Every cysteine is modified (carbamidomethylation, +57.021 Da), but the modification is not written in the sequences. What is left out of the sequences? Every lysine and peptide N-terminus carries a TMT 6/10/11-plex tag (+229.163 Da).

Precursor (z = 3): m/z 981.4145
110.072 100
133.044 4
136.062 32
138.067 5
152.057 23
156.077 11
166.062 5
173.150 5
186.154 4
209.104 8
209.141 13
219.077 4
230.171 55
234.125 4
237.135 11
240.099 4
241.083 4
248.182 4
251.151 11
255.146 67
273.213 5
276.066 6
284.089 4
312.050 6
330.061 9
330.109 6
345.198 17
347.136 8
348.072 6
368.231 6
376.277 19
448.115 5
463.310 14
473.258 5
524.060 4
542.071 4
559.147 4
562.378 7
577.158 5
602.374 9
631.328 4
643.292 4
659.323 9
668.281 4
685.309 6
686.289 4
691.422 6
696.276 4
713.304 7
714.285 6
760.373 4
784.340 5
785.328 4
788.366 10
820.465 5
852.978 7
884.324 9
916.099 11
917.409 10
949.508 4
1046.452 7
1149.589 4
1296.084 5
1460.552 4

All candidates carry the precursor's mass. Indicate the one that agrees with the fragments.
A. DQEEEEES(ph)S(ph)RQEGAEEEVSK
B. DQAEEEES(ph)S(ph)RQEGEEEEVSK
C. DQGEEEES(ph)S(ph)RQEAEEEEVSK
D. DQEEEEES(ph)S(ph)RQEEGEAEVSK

Answer C: DQGEEEES(ph)S(ph)RQEAEEEEVSK. Matching b and y ions: 8 for A, 8 for B, 13 for C and 6 for D.

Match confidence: very strong, 99%
Peak identities: tag ion (230.171); b1 (345.198); y1 (376.277); y2 (463.310); b2 (473.258); y3 (562.378); a4 (631.328); b4 (659.323); y4 (691.422); a5 (760.373); b5 (788.366); y5 (820.465); b6 (917.409); y6 (949.508); b7 (1046.452); y8 (1149.589)